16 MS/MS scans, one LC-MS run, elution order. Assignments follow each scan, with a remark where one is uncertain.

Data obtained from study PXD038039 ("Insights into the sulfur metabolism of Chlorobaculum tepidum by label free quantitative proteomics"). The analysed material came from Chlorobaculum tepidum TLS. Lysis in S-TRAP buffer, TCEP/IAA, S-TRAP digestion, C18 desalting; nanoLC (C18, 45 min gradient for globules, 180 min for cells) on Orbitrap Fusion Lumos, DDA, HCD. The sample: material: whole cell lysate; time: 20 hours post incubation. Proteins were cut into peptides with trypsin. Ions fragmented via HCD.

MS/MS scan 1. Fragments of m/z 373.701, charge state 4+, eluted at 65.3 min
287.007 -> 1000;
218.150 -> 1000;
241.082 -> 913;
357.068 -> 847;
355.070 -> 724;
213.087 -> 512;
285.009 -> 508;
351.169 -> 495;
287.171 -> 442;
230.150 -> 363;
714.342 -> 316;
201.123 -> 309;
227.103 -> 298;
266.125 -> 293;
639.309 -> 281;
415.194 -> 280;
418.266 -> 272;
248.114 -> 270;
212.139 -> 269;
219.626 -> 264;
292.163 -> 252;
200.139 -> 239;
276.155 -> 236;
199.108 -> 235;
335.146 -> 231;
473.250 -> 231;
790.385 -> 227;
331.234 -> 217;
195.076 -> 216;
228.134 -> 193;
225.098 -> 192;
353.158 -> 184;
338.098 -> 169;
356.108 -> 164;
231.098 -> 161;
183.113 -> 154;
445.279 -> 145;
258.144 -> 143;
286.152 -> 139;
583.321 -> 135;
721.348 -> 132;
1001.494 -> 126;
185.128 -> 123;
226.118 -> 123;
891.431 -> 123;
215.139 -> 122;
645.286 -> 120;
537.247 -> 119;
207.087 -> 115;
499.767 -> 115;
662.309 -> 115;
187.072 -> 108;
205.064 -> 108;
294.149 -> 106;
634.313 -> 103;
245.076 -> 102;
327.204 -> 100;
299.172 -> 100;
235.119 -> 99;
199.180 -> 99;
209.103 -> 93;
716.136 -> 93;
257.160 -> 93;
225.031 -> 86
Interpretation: TKADNDKLGMSLAK
ID confidence: 90%
Alternative assignments: -
Modifications: none; Calculated monoisotopic mass: 1490.7763 Da; Matched intensity: 17%; Neutral mass: 1490.775 Da; Order not fixed by the main ion series: T1-K2, A3-D6, K7-M10, A13-K14
Fragment annotation: y2-H2O+ = 200.139 | y2-NH3+ = 201.123 | b2-H2O+ = 212.139 | y2+ = 218.150 | b2+ = 230.150 | y3+ = 331.234 | y4+ = 418.266 | b6+ = 645.286
Probably mixed in: GAHSLDWGM(ox)K (3+, m/z 373.18): b3+ = 266.125 | y2+ = 294.149 | y3+ = 351.169 | b4+ = 353.158 | y4+ = 537.247

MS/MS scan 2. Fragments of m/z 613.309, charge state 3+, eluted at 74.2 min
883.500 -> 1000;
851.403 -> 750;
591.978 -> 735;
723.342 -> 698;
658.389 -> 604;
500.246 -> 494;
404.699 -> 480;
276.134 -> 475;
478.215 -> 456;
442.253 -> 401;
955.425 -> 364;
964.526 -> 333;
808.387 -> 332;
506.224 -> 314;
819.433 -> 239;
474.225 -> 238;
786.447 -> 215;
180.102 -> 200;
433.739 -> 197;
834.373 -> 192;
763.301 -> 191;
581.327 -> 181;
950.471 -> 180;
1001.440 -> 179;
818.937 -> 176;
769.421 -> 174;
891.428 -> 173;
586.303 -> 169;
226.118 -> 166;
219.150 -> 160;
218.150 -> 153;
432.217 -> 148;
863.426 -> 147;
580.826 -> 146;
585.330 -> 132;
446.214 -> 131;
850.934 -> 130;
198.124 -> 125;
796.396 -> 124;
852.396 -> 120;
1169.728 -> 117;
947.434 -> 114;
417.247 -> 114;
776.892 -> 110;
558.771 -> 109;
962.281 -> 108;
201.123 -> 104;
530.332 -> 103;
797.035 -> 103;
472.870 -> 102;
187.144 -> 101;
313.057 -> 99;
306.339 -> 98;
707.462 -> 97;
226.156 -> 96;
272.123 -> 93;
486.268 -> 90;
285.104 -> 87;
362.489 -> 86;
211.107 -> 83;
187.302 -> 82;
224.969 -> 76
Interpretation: HMRPTQGM(ox)PQGAIIER
ID confidence: 90%
Alternative assignments: -
Modifications: oxidation on M8; Calculated monoisotopic mass: 1836.9087 Da; Matched intensity: 43%; Neutral mass: 1836.905 Da; Order not fixed by the main ion series: M2-G7, G11-A12, I14-R16
Fragment annotation: b7++ = 404.699 | y3+ = 417.247 | y8-NH3++ = 433.739 | y8++ = 442.253 | b8++ = 478.215 | y4+ = 530.332 | parent-CH4SO+++ = 591.978 | y6+ = 658.389 | y7-NH3+ = 769.421 | y14-NH3++ = 776.892 | y7+ = 786.447 | b7+ = 808.387 | y15-CH4SO++ = 818.937 | y15-CH4SO++ 13C = 819.433 | y15++ = 850.934 | y8+ = 883.500 | b8-CH4SO+ = 891.428 | b8+ = 955.425
Probably mixed in: GAFVQGAEAYGR (2+, m/z 613.30): b3+ = 276.134 | y7+ = 723.342 | y8+ = 851.403 | y9+ = 950.471

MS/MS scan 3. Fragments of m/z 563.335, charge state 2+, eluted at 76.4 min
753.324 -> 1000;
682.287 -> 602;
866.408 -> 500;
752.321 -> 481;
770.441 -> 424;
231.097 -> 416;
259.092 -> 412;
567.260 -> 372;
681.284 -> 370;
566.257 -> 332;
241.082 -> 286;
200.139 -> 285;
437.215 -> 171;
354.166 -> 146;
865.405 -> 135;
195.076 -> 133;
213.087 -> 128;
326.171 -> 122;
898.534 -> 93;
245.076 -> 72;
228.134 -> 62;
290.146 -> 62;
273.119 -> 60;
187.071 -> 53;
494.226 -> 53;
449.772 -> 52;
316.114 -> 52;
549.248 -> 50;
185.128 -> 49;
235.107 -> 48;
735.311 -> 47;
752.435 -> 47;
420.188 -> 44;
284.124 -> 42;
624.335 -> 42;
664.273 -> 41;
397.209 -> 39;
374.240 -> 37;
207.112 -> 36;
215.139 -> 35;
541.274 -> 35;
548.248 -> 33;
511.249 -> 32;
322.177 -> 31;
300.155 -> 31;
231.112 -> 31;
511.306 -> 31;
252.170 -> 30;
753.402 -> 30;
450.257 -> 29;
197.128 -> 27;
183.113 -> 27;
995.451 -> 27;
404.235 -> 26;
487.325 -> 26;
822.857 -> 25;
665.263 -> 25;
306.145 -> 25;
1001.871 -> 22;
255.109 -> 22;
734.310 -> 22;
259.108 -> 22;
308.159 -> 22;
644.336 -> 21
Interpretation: NIKPGELNLK
ID confidence: 90%
Alternative assignments: -
Modifications: none; Calculated monoisotopic mass: 1124.6554 Da; Matched intensity: 13%; Neutral mass: 1124.655 Da; Order not fixed by the main ion series: N1-I2, P4-E6, N8-K10
Fragment annotation: a2+ = 200.139 | b2+ = 228.134 | y3+ = 374.240 | y8++ = 449.772 | y4+ = 487.325 | b7+ = 752.435 | y7+ = 770.441 | y8+ = 898.534
Probably mixed in: EEIADEFDR (2+, m/z 562.25): b2+ = 259.092 | y2+ = 290.146 | y3+ = 437.215 | y4+ = 566.257 | y5+ = 681.284 | y6+ = 752.321 | y7+ = 865.405

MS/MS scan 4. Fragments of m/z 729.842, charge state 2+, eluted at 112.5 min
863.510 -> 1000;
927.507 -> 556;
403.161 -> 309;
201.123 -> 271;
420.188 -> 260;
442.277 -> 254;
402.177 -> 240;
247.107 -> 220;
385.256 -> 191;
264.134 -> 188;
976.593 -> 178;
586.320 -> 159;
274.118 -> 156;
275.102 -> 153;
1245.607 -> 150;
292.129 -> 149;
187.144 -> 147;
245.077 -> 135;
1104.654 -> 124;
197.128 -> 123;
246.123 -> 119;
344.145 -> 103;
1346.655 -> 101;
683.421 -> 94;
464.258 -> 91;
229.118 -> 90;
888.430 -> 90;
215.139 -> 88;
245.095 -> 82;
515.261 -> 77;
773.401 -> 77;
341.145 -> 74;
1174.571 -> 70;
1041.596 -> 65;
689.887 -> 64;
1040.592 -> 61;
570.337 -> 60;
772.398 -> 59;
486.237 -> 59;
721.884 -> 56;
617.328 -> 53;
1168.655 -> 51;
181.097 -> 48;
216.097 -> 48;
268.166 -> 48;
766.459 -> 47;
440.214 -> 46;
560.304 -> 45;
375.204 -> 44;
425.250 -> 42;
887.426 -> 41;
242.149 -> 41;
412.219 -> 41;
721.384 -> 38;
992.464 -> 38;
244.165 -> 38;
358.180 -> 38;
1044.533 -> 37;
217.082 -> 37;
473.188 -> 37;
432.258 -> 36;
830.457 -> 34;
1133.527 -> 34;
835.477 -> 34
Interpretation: DLDEVDWPENVK
ID confidence: 90%
Alternative assignments: -
Modifications: none; Calculated monoisotopic mass: 1457.6674 Da; Matched intensity: 10%; Neutral mass: 1457.669 Da; Order not fixed by the main ion series: D1-L2, P8-K12
Fragment annotation: a2+ = 201.123 | b2+ = 229.118 | b3+ = 344.145 | b4+ = 473.188 | y5+ = 586.320 | y6+ = 772.398 | y7+ = 887.426
Probably mixed in: QYQLPM(ox)LQPVAR (2+, m/z 730.39): b2+ = 292.129 | b3+ = 420.188 | y4+ = 442.277 | y5+ = 570.337 | y6+ = 683.421 | y7+ = 830.457 | y8+ = 927.507 | y9+ = 1040.592 | y10+ = 1168.655

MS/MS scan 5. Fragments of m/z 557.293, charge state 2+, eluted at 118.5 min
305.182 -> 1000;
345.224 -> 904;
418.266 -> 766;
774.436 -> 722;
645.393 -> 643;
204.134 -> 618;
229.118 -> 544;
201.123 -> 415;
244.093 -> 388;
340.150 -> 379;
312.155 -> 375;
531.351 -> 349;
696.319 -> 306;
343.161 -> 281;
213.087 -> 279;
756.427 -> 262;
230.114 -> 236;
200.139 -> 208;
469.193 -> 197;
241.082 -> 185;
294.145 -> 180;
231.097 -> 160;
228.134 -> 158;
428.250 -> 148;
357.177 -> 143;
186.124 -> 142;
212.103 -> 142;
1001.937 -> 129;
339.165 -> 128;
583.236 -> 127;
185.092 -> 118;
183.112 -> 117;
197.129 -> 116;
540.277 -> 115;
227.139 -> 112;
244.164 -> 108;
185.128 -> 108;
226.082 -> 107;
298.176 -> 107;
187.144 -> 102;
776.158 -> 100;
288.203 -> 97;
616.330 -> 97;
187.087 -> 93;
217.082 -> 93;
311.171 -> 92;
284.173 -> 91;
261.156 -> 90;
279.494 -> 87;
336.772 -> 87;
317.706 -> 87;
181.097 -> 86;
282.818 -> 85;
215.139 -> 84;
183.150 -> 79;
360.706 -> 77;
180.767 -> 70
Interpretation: (pyro)-QEVENILTGK
ID confidence: 99%
Alternative assignments: -
Modifications: cyclisation to pyroglutamate on the N-terminus; Calculated monoisotopic mass: 1112.5714 Da; Matched intensity: 70%; Neutral mass: 1112.571 Da; Order not fixed by the main ion series: Q1-E2, G9-K10
Fragment annotation: y2-H2O+ = 186.124 | int LT-CO = 187.144 | int LT-H2O = 197.129 | int NI-CO = 200.139 | int EV-CO = 201.123 | y2+ = 204.134 | a2+ = 213.087 | int LT = 215.139 | int EN-H2O = 226.082 | int NI = 228.134 | int EV = 229.118 | b2+ = 241.082 | int EN = 244.093 | y3+ = 305.182 | a3+ = 312.155 | int ENI-H2O = 339.165 | b3+ = 340.150 | int VEN = 343.161 | int ENI = 357.177 | y4+ = 418.266 | y8-H2O++ = 428.250 | b4+ = 469.193 | y5+ = 531.351 | b5+ = 583.236 | y6+ = 645.393 | b6+ = 696.319 | y7-H2O+ = 756.427 | y7+ = 774.436

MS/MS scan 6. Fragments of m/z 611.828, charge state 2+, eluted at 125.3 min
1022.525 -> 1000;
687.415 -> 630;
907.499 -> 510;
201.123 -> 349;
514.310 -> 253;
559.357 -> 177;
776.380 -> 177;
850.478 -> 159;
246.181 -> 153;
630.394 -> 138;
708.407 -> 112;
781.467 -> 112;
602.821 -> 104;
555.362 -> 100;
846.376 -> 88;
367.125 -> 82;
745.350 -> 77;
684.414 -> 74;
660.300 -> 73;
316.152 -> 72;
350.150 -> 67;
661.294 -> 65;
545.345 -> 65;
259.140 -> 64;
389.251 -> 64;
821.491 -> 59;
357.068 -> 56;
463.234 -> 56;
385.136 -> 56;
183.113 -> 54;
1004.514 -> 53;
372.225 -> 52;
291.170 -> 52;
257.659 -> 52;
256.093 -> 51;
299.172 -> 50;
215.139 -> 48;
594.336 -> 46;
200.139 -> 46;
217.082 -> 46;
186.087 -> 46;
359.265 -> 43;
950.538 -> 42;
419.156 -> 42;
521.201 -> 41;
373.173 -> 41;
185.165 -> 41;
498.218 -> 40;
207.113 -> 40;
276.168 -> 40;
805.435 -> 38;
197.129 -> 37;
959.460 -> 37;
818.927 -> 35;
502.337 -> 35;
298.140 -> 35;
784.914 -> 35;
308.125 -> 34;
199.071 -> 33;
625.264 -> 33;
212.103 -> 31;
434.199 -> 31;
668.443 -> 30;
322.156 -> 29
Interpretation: QGSELYWIVK
ID confidence: 99%
Alternative assignments: -
Modifications: none; Calculated monoisotopic mass: 1221.6394 Da; Matched intensity: 15%; Neutral mass: 1221.641 Da; Order not fixed by the main ion series: Q1-G2, V9-K10
Fragment annotation: b2+ = 186.087 | y2+ = 246.181 | b3-NH3+ = 256.093 | y3+ = 359.265 | b4-NH3+ = 385.136 | b5-NH3+ = 498.218 | y4+ = 545.345 | parent-H2O++ = 602.821 | b6-H2O+ = 660.300 | y5+ = 708.407 | y6+ = 821.491 | b7-H2O+ = 846.376 | y7+ = 950.538 | b8-H2O+ = 959.460

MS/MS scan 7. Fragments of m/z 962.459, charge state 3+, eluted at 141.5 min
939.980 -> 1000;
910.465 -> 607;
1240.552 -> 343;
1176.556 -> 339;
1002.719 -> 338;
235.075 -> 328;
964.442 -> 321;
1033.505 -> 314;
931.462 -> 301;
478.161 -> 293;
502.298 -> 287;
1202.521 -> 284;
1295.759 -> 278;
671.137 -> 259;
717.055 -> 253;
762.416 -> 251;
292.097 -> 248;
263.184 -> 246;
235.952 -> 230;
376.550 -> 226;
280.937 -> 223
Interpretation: M(ox)SGADLEQASLKDAVLFEADM(ox)EGANLK
ID confidence: 60%
Alternative assignments: none of these 40%
Neutral mass: 2884.355 Da
Fragment annotation: b2+ = 235.075 | b3+ = 292.097 | b5+ = 478.161 | y5+ = 502.298 | y9+ = 964.442 | y11-CH4SO+ = 1176.556 | y11+ = 1240.552

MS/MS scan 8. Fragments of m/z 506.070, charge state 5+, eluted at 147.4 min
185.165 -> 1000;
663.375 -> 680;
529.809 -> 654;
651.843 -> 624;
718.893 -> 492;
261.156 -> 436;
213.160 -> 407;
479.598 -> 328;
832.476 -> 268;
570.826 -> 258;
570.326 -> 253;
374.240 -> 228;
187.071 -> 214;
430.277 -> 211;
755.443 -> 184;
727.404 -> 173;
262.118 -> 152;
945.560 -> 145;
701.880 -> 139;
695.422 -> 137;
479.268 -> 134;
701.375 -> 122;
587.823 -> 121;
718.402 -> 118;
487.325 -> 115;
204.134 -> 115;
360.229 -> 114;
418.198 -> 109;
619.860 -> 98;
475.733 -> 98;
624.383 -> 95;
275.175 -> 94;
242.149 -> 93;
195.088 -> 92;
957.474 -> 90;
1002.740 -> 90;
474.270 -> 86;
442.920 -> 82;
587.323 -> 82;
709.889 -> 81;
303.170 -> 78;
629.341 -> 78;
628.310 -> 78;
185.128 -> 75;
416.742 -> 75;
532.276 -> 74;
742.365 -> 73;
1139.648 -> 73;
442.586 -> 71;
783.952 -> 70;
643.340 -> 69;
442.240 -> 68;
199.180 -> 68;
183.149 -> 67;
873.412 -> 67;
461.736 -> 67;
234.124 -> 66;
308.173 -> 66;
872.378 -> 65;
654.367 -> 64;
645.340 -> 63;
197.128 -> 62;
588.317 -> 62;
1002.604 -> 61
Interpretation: LVFNNGEDALQSVGHIHAHLIGGK
ID confidence: 99%
Alternative assignments: -
Modifications: none; Calculated monoisotopic mass: 2525.3139 Da; Matched intensity: 63%; Neutral mass: 2525.314 Da; Order not fixed by the main ion series: L1-V2, E7-A9, G14-H15, G23-K24
Fragment annotation: int AL = 185.128 | a2+ = 185.165 | int GE = 187.071 | int GH = 195.088 | y2+ = 204.134 | b2+ = 213.160 | int FN-CO = 234.124 | int LQ = 242.149 | y3+ = 261.156 | int FN = 262.118 | int GHI = 308.173 | b3+ = 360.229 | y4+ = 374.240 | y8++ = 416.742 | y13+++ = 442.586 | y13+++ 13C = 442.920 | b4+ = 474.270 | y5+ = 487.325 | y11++ = 570.326 | y11++ 13C = 570.826 | b5+ = 588.317 | y12++ = 619.860 | y6+ = 624.383 | b6-NH3+ = 628.310 | b6+ = 645.340 | y13-H2O++ = 654.367 | y13++ = 663.375 | y7+ = 695.422 | y14-H2O++ = 718.402 | y14-NH3++ = 718.893 | y14++ = 727.404 | y15++ = 783.952 | y8+ = 832.476 | b8-NH3+ = 872.378 | y9+ = 945.560 | y11+ = 1139.648

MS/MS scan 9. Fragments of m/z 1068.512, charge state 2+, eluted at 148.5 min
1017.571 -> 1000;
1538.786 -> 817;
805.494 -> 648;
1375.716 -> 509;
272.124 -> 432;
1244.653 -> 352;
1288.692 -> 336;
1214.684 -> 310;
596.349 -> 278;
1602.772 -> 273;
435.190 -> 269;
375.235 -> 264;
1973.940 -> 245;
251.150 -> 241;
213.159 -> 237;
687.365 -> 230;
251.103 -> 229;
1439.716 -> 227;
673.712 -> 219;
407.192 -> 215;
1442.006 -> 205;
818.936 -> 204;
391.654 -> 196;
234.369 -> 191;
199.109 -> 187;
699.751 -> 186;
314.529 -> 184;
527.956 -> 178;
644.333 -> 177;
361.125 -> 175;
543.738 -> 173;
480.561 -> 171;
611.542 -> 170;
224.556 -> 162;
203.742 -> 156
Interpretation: GVDYVYSTSM(ox)PDFALVTVR
ID confidence: 90%
Alternative assignments: -
Modifications: oxidation on M10; Calculated monoisotopic mass: 2135.0245 Da; Matched intensity: 50%; Neutral mass: 2135.009 Da; Order not fixed by the main ion series: G1-D3, S7-M10, P11-D12, F13-V16, T17-R19
Fragment annotation: b3+ = 272.124 | y3+ = 375.235 | a4+ = 407.192 | b4+ = 435.190 | y7+ = 805.494 | y9+ = 1017.571 | y12-CH4SO+ = 1288.692 | y13-CH4SO+ = 1375.716 | y13+ = 1439.716 | y14-CH4SO+ = 1538.786 | y14+ = 1602.772

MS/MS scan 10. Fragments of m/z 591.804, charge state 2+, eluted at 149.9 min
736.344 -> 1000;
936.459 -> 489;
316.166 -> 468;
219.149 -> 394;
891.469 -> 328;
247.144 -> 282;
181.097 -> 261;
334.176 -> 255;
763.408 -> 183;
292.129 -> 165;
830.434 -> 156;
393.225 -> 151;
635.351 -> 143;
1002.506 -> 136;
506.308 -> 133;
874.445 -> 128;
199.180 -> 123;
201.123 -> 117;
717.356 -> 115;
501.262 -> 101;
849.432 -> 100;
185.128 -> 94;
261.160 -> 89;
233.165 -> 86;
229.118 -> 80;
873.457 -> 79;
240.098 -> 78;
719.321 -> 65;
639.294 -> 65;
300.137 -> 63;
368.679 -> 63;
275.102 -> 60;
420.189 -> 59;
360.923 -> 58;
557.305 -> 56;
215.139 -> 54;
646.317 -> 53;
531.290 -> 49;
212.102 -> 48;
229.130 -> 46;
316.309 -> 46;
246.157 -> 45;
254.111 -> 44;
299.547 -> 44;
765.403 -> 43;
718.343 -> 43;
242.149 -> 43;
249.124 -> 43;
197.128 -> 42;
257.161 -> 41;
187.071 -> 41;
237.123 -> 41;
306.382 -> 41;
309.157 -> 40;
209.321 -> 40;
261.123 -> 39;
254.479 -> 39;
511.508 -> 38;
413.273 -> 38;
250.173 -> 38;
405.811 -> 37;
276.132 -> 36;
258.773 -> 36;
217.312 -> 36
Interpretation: VFSIPAMFDR
ID confidence: 90%
Alternative assignments: -
Modifications: none; Calculated monoisotopic mass: 1181.5903 Da; Matched intensity: 47%; Neutral mass: 1181.593 Da; Order not fixed by the main ion series: V1-F2, A6-R10
Fragment annotation: int SI = 201.123 | a2+ = 219.149 | b2-H2O+ = 229.130 | b2+ = 247.144 | int PAM = 300.137 | b3-H2O+ = 316.166 | b3+ = 334.176 | y6++ = 368.679 | y3-NH3+ = 420.189 | y5+ = 639.294 | y6-H2O+ = 718.343 | y6-NH3+ = 719.321 | y6+ = 736.344 | y7+ = 849.432 | y8+ = 936.459

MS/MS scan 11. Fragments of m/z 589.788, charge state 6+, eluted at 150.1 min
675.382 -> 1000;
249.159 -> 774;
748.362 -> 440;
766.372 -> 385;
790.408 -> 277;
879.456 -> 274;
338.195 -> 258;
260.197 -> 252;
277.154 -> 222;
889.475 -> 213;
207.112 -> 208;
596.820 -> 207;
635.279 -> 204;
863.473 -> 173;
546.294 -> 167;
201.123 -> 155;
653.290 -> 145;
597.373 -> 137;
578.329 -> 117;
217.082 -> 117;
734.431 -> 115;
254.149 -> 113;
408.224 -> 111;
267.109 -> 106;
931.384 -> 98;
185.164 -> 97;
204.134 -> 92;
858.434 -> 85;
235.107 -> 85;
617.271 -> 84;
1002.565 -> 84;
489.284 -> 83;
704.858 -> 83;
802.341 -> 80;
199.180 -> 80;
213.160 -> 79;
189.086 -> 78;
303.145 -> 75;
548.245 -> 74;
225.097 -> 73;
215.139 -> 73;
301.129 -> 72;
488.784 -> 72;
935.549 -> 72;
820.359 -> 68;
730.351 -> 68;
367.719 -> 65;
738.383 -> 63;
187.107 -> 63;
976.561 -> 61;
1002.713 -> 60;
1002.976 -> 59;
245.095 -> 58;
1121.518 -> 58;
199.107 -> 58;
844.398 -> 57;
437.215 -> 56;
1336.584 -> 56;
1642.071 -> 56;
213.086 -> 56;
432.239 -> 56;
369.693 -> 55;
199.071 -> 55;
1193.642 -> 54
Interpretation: LYATVYHDDEESFKLWQSETDIEHSHILK
ID confidence: 90%
Alternative assignments: -
Modifications: none; Calculated monoisotopic mass: 3532.6787 Da; Matched intensity: 27%; Neutral mass: 3532.684 Da; Order not fixed by the main ion series: L1-Y2, A3-Q17, S18-E19, S25-I27, L28-K29
Fragment annotation: a2+ = 249.159 | y2+ = 260.197 | b2+ = 277.154 | y6++ = 367.719 | y7++ = 432.239 | y8++ = 488.784 | y8++ 13C = 489.284 | y9++ = 546.294 | y10++ = 596.820 | y5+ = 597.373 | y12++ = 704.858 | y6+ = 734.431 | y7+ = 863.473 | y8+ = 976.561

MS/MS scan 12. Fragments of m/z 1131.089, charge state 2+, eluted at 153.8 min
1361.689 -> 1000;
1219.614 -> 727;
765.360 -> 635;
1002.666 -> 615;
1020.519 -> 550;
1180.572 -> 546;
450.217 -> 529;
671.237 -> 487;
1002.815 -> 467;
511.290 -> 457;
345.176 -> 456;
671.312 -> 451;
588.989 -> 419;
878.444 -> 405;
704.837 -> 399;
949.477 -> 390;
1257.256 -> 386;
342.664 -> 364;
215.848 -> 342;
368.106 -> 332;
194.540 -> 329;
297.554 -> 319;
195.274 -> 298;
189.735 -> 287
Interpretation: SLSGIGSANIAAAQAAITDVTDSK
ID confidence: 90%
Alternative assignments: -
Modifications: none; Calculated monoisotopic mass: 2260.1547 Da; Matched intensity: 42%; Neutral mass: 2260.163 Da; Order not fixed by the main ion series: S1-G4, I5-I10, A13-Q14, T18-V20, T21-K24
Fragment annotation: b4+ = 345.176 | y4+ = 450.217 | y7+ = 765.360 | y8+ = 878.444 | y9+ = 949.477 | y10+ = 1020.519 | y12+ = 1219.614 | y14+ = 1361.689

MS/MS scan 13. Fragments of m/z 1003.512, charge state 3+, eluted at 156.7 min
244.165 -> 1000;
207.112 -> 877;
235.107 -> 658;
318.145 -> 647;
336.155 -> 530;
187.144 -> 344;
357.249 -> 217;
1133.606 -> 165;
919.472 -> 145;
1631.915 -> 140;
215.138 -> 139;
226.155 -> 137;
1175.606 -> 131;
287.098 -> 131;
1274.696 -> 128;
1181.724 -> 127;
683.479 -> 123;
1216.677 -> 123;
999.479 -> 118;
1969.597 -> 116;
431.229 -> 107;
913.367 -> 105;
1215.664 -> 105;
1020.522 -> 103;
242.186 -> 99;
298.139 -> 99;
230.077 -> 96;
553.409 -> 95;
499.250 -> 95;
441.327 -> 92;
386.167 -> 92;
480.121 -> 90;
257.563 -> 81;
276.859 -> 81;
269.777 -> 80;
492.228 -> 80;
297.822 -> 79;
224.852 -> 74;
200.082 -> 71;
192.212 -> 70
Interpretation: SFTIGDNVDSDNITANYDNGVLKVVIPK
ID confidence: 60%
Alternative assignments: none of these 40%
Neutral mass: 3007.514 Da
Fragment annotation: int TI-CO = 187.144 | a2+ = 207.112 | int TI = 215.138 | y2-H2O+ = 226.155 | int DN = 230.077 | b2+ = 235.107 | int LK = 242.186 | y2+ = 244.165 | int GDN = 287.098 | b3-H2O+ = 318.145 | b3+ = 336.155 | y3+ = 357.249 | int GDNV = 386.167 | b4-H2O+ = 431.229 | y6+ = 683.479 | y11+ = 1181.724

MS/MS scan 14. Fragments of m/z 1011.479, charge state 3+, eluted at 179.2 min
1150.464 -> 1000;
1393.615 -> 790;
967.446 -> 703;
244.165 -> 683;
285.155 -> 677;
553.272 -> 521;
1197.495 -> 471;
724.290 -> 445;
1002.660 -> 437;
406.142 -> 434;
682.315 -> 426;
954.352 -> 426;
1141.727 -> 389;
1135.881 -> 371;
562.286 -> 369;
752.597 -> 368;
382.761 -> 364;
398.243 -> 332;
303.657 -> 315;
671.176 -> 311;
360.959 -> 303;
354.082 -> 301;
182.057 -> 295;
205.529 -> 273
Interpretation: GVQFM(ox)LDAVIDYLASPVDDGEVEGHDPK
ID confidence: 90%
Alternative assignments: -
Modifications: oxidation on M5; Calculated monoisotopic mass: 3031.4121 Da; Matched intensity: 39%; Neutral mass: 3031.415 Da; Order not fixed by the main ion series: G1-Q3, F4-S15, P16-V17, G20-V22, G24-D26, P27-K28
Fragment annotation: y2+ = 244.165 | b3+ = 285.155 | y5+ = 553.272 | y6+ = 682.315 | y9+ = 967.446 | y11+ = 1197.495 | y13+ = 1393.615

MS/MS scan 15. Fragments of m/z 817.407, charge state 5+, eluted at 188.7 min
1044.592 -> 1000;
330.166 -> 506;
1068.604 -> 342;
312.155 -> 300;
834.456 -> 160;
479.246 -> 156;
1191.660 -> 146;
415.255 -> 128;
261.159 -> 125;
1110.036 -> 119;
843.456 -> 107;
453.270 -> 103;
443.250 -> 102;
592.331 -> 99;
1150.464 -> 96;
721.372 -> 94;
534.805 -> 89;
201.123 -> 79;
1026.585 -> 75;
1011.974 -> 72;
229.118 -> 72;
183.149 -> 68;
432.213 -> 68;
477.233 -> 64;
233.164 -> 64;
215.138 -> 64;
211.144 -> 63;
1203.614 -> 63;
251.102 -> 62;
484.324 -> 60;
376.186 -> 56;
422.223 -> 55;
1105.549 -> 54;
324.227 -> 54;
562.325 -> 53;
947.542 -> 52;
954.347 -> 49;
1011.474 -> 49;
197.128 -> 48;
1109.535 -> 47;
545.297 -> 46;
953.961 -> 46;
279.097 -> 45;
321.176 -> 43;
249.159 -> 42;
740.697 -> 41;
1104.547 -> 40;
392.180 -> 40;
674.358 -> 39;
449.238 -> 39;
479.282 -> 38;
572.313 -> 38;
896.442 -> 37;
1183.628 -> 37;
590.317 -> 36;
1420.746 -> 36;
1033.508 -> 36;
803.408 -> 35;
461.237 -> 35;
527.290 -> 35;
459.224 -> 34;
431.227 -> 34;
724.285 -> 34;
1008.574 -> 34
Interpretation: NKGVQFMLDAVIDYLASPVDDGEVEGHDPKTEEPIVR
ID confidence: 90%
Alternative assignments: -
Modifications: none; Calculated monoisotopic mass: 4081.9943 Da; Matched intensity: 22%; Neutral mass: 4081.999 Da; Order not fixed by the main ion series: N1-Q5, M7-D9, I12-S17, P18-V19, G22-E23, V24-H27, P29-K30, T31-E33, P34-R37
Fragment annotation: y4+ = 484.324 | b5+ = 527.290 | y9++ = 534.805 | b6+ = 674.358 | y14++ = 803.408 | y7+ = 843.456 | y16++ = 896.442 | y17++ = 953.961 | y18++ = 1011.474 | y18++ 13C = 1011.974 | b9+ = 1033.508 | y9+ = 1068.604 | b10+ = 1104.547 | b10+ 13C = 1105.549 | y20++ = 1109.535 | y20++ 13C = 1110.036 | y10+ = 1183.628 | b11+ = 1203.614

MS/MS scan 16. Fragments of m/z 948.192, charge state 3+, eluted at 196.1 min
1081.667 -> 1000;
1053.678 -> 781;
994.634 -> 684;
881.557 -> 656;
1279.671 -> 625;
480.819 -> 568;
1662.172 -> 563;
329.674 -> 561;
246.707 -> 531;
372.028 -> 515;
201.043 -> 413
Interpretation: RVVVTGIGVLSPIGLSAGAFWNALMEGK
ID confidence: 60%
Alternative assignments: none of these 40%
Neutral mass: 2841.554 Da
Fragment annotation: b9+ = 881.557 | b10+ = 994.634 | a11+ = 1053.678 | b11+ = 1081.667